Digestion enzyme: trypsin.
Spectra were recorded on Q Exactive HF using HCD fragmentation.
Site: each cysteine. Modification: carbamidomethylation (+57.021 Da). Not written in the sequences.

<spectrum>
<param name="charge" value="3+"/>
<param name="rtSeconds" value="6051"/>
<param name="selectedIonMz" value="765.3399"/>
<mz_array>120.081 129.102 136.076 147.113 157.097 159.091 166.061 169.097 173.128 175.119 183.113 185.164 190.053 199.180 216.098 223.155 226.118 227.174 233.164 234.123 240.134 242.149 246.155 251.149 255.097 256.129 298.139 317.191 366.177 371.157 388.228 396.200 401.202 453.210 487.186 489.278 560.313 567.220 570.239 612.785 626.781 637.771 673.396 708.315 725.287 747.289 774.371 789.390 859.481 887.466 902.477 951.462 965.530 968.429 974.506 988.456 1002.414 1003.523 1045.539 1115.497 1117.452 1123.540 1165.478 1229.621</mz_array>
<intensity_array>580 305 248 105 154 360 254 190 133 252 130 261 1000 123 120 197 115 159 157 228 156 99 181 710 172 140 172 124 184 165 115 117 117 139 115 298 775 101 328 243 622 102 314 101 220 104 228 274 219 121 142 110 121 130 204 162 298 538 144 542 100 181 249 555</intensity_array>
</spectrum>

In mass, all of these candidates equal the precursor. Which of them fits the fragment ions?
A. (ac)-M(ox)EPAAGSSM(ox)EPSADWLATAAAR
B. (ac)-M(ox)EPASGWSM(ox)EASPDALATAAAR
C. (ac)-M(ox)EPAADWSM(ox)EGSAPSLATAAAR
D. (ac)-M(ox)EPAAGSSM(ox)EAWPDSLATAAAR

A: (ac)-M(ox)EPAAGSSM(ox)EPSADWLATAAAR.

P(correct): 0.99
Assigned peaks: 159.091 is imm. W, 175.119 is y1, 190.053 is b1, 216.098 is int(AGS), 240.134 is int(PAA), 246.155 is y2, 255.097 is b2-CH4SO, 256.129 is int(PSA), 298.139 is int(EPA), 317.191 is y3, 371.157 is int(PSAD), 388.228 is y4, 487.186 is b4, 489.278 is y5, 560.313 is y6, 673.396 is y7, 859.481 is y8, 974.506 is y9, 988.456 is y20²⁺, 1045.539 is y10, 1229.621 is y12